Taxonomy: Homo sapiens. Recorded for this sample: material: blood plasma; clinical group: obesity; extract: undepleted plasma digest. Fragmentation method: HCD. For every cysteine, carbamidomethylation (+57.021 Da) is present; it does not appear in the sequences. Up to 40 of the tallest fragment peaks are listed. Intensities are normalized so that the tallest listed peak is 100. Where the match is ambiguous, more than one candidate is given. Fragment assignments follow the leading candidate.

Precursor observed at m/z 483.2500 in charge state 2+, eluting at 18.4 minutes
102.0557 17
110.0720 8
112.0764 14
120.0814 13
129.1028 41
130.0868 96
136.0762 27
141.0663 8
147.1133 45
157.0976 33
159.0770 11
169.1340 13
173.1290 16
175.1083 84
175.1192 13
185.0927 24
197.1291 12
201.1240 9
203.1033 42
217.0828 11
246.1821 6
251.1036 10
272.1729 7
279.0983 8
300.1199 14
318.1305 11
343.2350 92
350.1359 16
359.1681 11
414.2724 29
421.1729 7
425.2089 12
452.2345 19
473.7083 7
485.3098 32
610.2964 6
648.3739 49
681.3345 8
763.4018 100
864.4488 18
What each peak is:
129.1028,y1-H2O
130.0868,y1-NH3
136.0762,imm Y
147.1133,y1
169.1340,int. PV-CO
175.1083,a2
185.0927,b2-H2O
197.1291,int. PV
203.1033,b2
217.0828,int. TD
246.1821,y2
251.1036,int. DY-CO
279.0983,int. DY
300.1199,b3-H2O
318.1305,b3
343.2350,y3
350.1359,int. DYA
414.2724,y4
421.1729,int. DYAA
485.3098,y5
648.3739,y6
763.4018,y7
864.4488,y8
First choice: TTDYAAPVK (prob. 99%)
Calculated mass: 964.4866 Da
Intensity explained: 79%
Cleavages seen: 8 of 8
Protein match: Immunoglobulin heavy variable 3-15 (IGHV3-15, A0A0B4J1V0)
Organism: Homo sapiens
Order not fixed by the main ion series: none